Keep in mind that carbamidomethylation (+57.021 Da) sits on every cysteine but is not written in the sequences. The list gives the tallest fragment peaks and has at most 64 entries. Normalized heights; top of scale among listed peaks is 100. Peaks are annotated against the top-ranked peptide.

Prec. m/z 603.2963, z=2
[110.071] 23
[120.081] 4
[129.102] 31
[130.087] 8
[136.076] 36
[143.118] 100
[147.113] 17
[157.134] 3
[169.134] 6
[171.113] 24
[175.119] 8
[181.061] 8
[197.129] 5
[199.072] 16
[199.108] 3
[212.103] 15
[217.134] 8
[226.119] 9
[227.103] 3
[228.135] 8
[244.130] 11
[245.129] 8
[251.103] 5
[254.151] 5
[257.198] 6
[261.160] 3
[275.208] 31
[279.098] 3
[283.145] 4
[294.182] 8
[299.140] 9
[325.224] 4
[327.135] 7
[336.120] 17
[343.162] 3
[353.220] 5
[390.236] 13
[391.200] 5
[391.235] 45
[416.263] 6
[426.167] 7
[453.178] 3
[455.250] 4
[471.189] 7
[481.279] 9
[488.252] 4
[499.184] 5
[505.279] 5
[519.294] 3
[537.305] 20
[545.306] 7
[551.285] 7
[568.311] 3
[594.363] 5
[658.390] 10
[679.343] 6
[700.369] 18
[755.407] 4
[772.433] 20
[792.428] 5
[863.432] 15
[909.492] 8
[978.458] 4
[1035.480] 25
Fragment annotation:
- y1, 147.113
- y2, 275.208
- y3, 390.236
- y4, 537.305
- y5, 700.369
- y6, 863.432
- y7, 978.458
- y8, 1035.480
- b2, 171.113
- b3, 228.135
- b4, 343.162
- y1-H2O, 129.102
- y1-NH3, 130.087
- y2-H2O, 257.198
- y4-H2O, 519.294
- a2, 143.118
- int. DK, 244.130
- int. DY-CO, 251.103
- int. DY, 279.098
- int. YY-CO, 299.140
- int. YY, 327.135
- int. GDY, 336.120
- int. FDK, 391.200
- int. YFD, 426.167
- int. GDYY, 499.184
- imm. F, 120.081
- imm. Y, 136.076
Suggested sequence: GLGDYYFDKK
Estimated confidence: 99%
Calculated mass: 1204.5764 Da | Matched intensity: 59% | Backbone bonds with an ion: 8 of 9 | Residues whose order the peaks leave open: G1-L2

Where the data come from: This sample is of Fusobacterium nucleatum subsp. nucleatum ATCC 23726 origin. Experimental condition: strain: ATCC 23726; material: cells; genome: NZ_CP028109.1. The digesting enzyme was trypsin. Acquisition details: instrument Orbitrap Fusion, fragmentation HCD.